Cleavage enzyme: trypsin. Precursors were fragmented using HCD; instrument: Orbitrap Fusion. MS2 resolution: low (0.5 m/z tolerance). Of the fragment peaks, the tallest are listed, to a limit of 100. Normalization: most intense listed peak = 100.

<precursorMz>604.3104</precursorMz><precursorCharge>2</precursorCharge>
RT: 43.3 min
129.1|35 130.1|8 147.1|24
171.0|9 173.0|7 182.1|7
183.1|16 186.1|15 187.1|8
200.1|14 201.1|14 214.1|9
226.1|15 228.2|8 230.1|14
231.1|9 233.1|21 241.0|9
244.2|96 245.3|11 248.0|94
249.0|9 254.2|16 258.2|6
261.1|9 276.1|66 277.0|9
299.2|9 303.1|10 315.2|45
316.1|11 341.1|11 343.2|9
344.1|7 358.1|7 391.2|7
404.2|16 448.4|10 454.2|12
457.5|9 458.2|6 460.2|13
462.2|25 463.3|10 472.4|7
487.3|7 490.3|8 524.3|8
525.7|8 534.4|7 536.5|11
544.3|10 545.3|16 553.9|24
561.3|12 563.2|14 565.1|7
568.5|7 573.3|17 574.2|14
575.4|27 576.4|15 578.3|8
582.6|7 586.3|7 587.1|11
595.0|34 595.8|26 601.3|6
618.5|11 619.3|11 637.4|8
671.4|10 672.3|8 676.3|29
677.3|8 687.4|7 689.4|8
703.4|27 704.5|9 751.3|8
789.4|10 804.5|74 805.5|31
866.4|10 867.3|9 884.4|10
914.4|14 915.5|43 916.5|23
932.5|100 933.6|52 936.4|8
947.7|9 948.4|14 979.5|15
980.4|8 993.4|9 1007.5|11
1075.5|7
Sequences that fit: {"TC[Propionamide]QTQLFAPK": "90%"}
PTMs: propionamide on C2; Elemental formula: C53H86N14O16S; Precursor neutral mass: 1206.606 Da; Order taken from the database: none
What each peak is:
932.5  y8
244.2  y2
248.0  a2
804.5  y7
276.1  b2
933.6  y8 isotope
315.2  y3
915.5  y8-NH3
129.1  y1-H2O
595.0  precursor-H2O 2+
805.5  y7 isotope
703.4  y6
575.4  y5
462.2  y4
553.9  y9 2+
147.1  y1
916.5  y8-NH3 isotope
404.2  b3
226.1  y2-H2O
463.3  y4 isotope
704.5  y6 isotope
936.4  a8
487.3  b4-H2O
258.2  b2-H2O